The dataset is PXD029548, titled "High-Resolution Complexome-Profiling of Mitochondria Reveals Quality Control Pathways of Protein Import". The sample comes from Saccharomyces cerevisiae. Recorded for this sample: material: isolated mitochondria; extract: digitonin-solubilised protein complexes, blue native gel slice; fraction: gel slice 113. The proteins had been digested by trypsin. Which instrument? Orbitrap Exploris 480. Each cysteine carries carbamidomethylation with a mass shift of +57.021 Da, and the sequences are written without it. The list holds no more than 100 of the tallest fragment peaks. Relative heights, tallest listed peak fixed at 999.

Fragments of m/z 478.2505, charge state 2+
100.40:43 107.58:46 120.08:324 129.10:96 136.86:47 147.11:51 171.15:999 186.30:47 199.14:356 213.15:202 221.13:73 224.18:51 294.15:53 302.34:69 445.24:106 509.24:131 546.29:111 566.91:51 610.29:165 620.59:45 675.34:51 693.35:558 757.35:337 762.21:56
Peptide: VVFTTNM[+15.9949]K (prob. 0.99)
PTMs: oxidation on M7
Theoretical neutral mass: 954.4845 Da
Bond coverage: 5 of 7
Source protein: ATP-dependent RNA helicase SUV3, mitochondrial (SUV3, P32580)
Taxon: Saccharomyces cerevisiae
Interpreted peaks: y1+ = 147.11 | y2+ = 294.15 | y4+ = 509.24 | y5+ = 610.29 | y6+ = 757.35 | b2+ = 199.14 | y1-H2O+ = 129.10 | y4-CH4SO+ = 445.24 | y5-CH4SO+ = 546.29 | y6-CH4SO+ = 693.35 | a2+ = 171.15 | Imm-F = 120.08